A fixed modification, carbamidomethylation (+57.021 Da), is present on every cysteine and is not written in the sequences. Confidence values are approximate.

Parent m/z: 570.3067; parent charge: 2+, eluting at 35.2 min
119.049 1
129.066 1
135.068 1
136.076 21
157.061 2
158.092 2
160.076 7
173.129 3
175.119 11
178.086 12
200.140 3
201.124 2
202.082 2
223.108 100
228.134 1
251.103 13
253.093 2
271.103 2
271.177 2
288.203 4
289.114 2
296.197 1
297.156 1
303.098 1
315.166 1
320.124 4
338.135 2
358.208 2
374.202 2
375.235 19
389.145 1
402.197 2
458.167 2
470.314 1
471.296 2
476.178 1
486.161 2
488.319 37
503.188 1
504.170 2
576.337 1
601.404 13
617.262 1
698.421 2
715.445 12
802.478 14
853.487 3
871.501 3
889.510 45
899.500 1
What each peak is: 175.119: y1 +R, 288.203: y2 +I, 375.235: y3 +S, 488.319: y4 +L, 601.404: y5 +I, 715.445: y6 +N, 802.478: y7 +S, 889.510: y8 +S, 251.103: b2 +SY, 338.135: b3 +S, 158.092: y1-NH3, 271.177: y2-NH3, 358.208: y3-NH3, 470.314: y4-H2O, 471.296: y4-NH3, 698.421: y6-NH3, 871.501: y8-H2O, 320.124: b3-H2O, 223.108: a2, 173.129: internal LS-CO, 200.140: internal NI-CO, 201.124: internal LS, 202.082: internal SN, 228.134: internal NI, 271.103: internal SSN-H2O, 289.114: internal SSN, 297.156: internal SNI-H2O, 315.166: internal SNI, 402.197: internal SSNI, 136.076: imm Y
Putative IDs:
  SYSSNILSIR 99%
Theoretical neutral mass: 1138.5982 Da | Error: +0.5 ppm | Matched intensity: 88% | Cleavages seen: 8 of 9 | From protein: WD repeat domain phosphoinositide-interacting protein 1 (WIPI1, Q5MNZ9) | Neutral mass: 1138.599 Da

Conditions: Source organism: Homo sapiens. Precursor fragmentation: HCD.